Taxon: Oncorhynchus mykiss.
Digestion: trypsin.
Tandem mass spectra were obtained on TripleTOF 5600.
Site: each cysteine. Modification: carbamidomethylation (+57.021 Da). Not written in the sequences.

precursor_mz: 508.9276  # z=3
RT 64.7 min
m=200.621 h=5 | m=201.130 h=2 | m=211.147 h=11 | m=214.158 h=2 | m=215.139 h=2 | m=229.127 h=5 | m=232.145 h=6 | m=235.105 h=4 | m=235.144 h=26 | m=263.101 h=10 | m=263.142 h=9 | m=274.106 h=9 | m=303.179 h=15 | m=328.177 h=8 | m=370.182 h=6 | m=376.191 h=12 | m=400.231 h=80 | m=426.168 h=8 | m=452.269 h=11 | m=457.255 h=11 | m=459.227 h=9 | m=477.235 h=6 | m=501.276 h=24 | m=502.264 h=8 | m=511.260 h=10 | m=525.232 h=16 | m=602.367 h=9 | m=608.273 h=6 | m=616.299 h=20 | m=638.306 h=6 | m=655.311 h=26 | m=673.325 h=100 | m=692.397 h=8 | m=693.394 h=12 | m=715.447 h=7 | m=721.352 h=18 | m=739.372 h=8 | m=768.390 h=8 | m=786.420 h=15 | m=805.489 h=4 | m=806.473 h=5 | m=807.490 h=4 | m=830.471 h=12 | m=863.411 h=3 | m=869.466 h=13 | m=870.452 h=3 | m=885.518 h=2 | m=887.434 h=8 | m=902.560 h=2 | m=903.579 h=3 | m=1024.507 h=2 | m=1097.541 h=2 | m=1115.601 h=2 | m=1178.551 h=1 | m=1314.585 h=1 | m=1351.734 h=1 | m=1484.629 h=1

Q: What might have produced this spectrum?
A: VYFDITIGDTPAGR [0.99]

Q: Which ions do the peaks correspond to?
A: {"200.62": "y4++", "215.14": "int. IT", "235.14": "a2", "263.10": "int. FD", "263.14": "b2", "274.11": "int. GDT", "303.18": "y3", "400.23": "y4", "426.17": "int. YFD", "477.24": "int. FDIT", "501.28": "y5", "525.23": "b4", "616.30": "y6", "638.31": "b5", "655.31": "y7-H2O", "673.33": "y7", "721.35": "b6-H2O", "739.37": "b6", "768.39": "y8-H2O", "786.42": "y8", "1024.51": "b9", "1097.54": "y11-H2O"}

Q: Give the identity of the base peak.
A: Peak m/z 673.325 -> y7: the last 7 residues (GDTPAGR), charge 1+.